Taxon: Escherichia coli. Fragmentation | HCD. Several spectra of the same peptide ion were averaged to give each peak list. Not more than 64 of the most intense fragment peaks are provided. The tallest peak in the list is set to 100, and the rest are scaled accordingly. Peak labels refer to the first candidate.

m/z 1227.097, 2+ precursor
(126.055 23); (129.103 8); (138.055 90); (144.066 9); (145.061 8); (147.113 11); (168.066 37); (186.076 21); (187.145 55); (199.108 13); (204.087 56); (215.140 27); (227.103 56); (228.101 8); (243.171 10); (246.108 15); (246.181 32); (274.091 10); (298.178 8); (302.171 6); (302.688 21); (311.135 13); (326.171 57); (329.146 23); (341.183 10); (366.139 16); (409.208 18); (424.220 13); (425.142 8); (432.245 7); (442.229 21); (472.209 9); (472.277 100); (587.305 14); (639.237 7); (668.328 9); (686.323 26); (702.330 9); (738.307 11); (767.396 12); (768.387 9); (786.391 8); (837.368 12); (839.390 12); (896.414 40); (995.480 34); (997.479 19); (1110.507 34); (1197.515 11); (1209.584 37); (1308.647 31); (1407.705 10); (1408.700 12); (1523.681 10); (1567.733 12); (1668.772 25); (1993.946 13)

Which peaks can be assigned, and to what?
y1 +K: 147.113
y2 +V: 246.181
y4 +PE: 472.277
y5 +D: 587.305
y6 +D: 702.330
y7 +H: 839.390
y8 +G: 896.414
y9 +V: 995.480
y10 +D: 1110.507
y11 +V: 1209.584
y12 +V: 1308.647
y13 +V: 1407.705
y14 +C(cam): 1567.733
y15 +T: 1668.772
y18 +PEV: 1993.946
y18++: 997.479
b2 +TI: 215.140
b3 +S: 302.171
y1-H2O: 129.103
b4-H2O: 341.183
b5-H2O: 442.229
b7-H2O: 668.328
b8-H2O: 767.396
a2: 187.145
SG internal: 145.061
TP internal: 199.108
PE internal: 227.103
SGT-H2O internal: 228.101
SGT internal: 246.108
PEV internal: 326.171
GHDD internal: 425.142
PEVTC(cam)V internal: 686.323
b8-H2O 13C: 768.387
y13 13C: 1408.700

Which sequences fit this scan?
TISGTPEVTC(cam)VVVDVGHDDPEVK
Reliability: high, 99%

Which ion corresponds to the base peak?
Assignment for m/z 472.277: y4, i.e. the last 4 residues (PEVK), charge 1+.

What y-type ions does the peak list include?
y1, y2, y4, y5, y6, y7, y8, y9, y10, y11, y12, y13, y14, y15 and y18.

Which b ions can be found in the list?
b2 and b3.

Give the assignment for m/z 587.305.
The signal at m/z 587.305 is annotated y5: the last 5 residues (DPEVK), charge 1+.